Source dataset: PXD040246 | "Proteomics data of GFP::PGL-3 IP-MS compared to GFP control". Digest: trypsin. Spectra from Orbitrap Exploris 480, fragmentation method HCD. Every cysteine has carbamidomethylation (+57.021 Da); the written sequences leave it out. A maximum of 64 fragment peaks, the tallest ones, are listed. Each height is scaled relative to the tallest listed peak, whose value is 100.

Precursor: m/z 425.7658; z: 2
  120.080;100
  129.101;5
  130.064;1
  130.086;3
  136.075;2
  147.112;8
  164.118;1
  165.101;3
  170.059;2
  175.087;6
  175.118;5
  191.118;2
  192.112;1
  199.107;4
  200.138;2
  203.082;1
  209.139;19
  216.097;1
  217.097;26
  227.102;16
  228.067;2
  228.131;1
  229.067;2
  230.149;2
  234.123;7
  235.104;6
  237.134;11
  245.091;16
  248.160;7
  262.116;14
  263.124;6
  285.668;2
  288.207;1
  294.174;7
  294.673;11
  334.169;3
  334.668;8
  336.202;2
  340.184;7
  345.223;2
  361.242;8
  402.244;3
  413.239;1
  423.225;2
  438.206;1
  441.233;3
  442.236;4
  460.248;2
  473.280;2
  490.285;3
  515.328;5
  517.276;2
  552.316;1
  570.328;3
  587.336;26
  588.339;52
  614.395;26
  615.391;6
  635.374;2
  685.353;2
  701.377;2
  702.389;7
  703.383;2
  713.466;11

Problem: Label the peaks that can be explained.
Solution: y(1) +R at 175.118 | y(3) +GL at 345.223 | y(4) +G at 402.244 | y(5) +L at 515.328 | y(6) +V at 614.395 | y(7) +V at 713.466 | b(2) +HV at 237.134 | b(3) +V at 336.202 | a(2) at 209.139

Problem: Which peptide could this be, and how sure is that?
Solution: {"HVVLGGLR": "confident, 99%"}

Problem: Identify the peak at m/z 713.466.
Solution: You are looking at y(7) at m/z 713.466, which corresponds to the last 7 residues (VVLGGLR), charge 1+.